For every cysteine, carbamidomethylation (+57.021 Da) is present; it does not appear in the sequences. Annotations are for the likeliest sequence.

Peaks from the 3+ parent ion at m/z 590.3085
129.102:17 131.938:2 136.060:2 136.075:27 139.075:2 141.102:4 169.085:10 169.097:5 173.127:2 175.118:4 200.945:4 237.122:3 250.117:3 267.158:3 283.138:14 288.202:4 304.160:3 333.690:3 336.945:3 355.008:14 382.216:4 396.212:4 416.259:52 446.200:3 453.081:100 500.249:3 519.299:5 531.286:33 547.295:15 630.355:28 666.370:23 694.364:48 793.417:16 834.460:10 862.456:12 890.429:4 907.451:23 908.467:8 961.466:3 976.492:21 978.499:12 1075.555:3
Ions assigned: [(416.259, "y3+"), (531.286, "y4+"), (630.355, "y5+"), (793.417, "y6+"), (907.451, "y7+"), (978.499, "y8+"), (1075.555, "y9+"), (547.295, "b5+"), (694.364, "b6+"), (396.212, "b7++"), (862.456, "b8+"), (976.492, "b9+"), (890.429, "y7-NH3+"), (961.466, "y8-NH3+"), (519.299, "a5+"), (666.370, "a6+"), (834.460, "a8+"), (141.102, "internal PA-CO"), (169.097, "internal PA"), (283.138, "internal PAN"), (446.200, "internal PANY"), (136.075, "imm Y")]
Possible peptides:
1. GRYGLFPANYVDLRQ - 0.99
Calculated monoisotopic mass: 1767.9057 Da | Cleavages seen: 8 of 14 | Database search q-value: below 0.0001 | Protein: Src substrate cortactin (CTTN, A0A1D5RDP4) | Protein's organism: Macaca mulatta | Measured neutral mass: 1767.904 Da | Stretches of unproven order: G1-L5, L13-Q15

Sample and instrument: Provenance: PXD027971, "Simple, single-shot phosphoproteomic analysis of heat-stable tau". Species listed for the study: Macaca mulatta and Rattus norvegicus. The sample: material: dorsolateral prefrontal cortex; time: 28.6 years of age; age group: aged; extract: heat-stable fraction, total lysate (unenriched). The digest was prepared with trypsin. Data were collected on Q Exactive.